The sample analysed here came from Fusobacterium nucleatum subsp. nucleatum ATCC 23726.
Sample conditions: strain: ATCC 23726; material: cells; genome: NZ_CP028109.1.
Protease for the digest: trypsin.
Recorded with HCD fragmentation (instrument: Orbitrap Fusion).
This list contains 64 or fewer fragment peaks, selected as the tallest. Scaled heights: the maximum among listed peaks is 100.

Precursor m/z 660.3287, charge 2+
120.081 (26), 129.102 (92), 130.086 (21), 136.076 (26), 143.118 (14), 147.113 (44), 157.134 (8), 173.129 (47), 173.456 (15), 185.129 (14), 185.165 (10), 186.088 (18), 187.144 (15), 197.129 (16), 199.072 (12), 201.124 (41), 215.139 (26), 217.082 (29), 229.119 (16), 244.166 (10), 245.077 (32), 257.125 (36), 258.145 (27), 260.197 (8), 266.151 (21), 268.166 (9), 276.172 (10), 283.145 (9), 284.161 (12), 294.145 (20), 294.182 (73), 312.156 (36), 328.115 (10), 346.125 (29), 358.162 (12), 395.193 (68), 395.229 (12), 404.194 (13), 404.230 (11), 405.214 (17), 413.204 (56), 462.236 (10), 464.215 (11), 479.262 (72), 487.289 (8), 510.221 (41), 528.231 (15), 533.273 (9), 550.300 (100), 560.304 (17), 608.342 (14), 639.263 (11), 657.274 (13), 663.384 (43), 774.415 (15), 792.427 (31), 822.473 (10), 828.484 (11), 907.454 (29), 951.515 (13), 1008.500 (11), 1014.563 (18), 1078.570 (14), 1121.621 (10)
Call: [Gln->pyro-Glu]-QSLTDEIAGQFK (firm)
Molecular formula: C58H90N14O21; Theoretical neutral mass: 1318.6405 Da; Explained intensity: 81%; Bonds covered: 9 of 11; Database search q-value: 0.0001; Neutral mass: 1318.643 Da; Stretches of unproven order: Q1-S2, G9-Q10
Explained peaks:
147.113 → y1 +K
294.182 → y2 +F
479.262 → y4 +GQ
550.300 → y5 +A
663.384 → y6 +I
792.427 → y7 +E
907.454 → y8 +D
1008.500 → y9 +T
199.072 → b2 +[Gln->pyro-Glu]-QS
312.156 → b3 +L
413.204 → b4 +T
528.231 → b5 +D
657.274 → b6 +E
129.102 → y1-H2O
130.086 → y1-NH3
276.172 → y2-H2O
404.230 → y3-H2O
405.214 → y3-NH3
462.236 → y4-NH3
533.273 → y5-NH3
774.415 → y7-H2O
294.145 → b3-H2O
395.193 → b4-H2O
510.221 → b5-H2O
639.263 → b6-H2O
284.161 → a3
157.134 → int. IA-CO
173.129 → int. SL-CO
185.129 → int. IA
186.088 → int. GQ
187.144 → int. LT-CO
197.129 → int. LT-H2O
201.124 → int. SL
215.139 → int. LT
217.082 → int. TD
245.077 → int. DE
257.125 → int. AGQ
328.115 → int. TDE-H2O
346.125 → int. TDE
358.162 → int. DEI
404.194 → int. AGQF
120.081 → imm F